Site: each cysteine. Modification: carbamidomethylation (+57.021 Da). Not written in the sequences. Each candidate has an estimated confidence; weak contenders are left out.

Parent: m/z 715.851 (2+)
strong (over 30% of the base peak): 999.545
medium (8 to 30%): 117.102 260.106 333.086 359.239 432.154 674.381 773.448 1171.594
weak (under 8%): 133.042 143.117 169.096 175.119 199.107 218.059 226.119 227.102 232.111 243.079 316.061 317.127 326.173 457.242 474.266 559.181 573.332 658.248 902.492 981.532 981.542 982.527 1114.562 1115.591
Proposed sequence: VCGDPEVTVDALR
ID confidence: very strong
Lower-ranked matches: nothing close
Elemental formula: C59H99N17O22S
Cleavages seen: 10 of 12
Stretches of unproven order: V1-C2, A11-L12
Explained peaks: 133.042 immonium C(cam), 175.119 y1, 199.107 PE-28 internal, 218.059 CG internal, 227.102 PE internal, 232.111 a2, 260.106 b2, 317.127 b3, 326.173 PEV internal, 333.086 CGD internal, 359.239 y3, 432.154 b4, 457.242 y4-17, 474.266 y4, 573.332 y5, 658.248 b6, 674.381 y6, 773.448 y7, 902.492 y8, 981.532 y9-18, 982.527 y9-17, 999.545 y9, 1114.562 y10, 1171.594 y11

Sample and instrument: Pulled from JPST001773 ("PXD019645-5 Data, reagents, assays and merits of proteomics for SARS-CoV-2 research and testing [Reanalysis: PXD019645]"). Protease used: trypsin. Data acquired on Orbitrap Fusion Lumos.